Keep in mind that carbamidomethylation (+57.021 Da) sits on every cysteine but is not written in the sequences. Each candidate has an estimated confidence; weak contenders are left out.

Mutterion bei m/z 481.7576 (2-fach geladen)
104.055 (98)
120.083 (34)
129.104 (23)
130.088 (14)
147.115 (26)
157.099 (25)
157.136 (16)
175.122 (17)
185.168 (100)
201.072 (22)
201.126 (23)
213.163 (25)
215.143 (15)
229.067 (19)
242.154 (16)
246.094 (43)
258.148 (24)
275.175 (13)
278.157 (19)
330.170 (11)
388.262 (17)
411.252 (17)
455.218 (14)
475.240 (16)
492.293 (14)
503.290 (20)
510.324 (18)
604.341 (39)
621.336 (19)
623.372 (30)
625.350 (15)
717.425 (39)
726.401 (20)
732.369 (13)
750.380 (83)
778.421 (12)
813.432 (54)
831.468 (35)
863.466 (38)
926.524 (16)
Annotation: 147.12 y1 | 275.18 y2 | 388.26 y3 | 503.29 y4 | 604.34 y5 | 717.43 y6 | 831.47 y7 | 246.09 b2 | 129.10 y1-H2O | 130.09 y1-NH3 | 258.15 y2-NH3 | 229.07 b2-NH3 | 330.17 int LTD | 104.06 Imm-M
Suggested sequence: MNLTDLQK
Certainty: confident, 99%
Alternative assignments: none
Chemical formula: C40H71N11O14S; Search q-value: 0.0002; Observed mass: 961.501 Da
Further peaks fit a co-eluting peptide: VGTMGALSTDVHVR [z=3] - 157.10 b2 | 175.12 y1 | 411.25 y3 | 510.32 y4 | 625.35 y5 | 726.40 y6 | 813.43 y7 | 926.52 y8

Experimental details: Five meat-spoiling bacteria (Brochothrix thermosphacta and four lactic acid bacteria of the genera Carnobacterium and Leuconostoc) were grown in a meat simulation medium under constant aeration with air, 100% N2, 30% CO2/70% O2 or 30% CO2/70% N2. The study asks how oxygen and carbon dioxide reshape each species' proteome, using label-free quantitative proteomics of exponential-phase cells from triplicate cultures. Experimental condition: material: bacterial cells; medium: meat simulation medium; time: exponential growth phase. Proteolysis was carried out with trypsin. MS2 spectra: HCD, acquired on Q Exactive HF-X.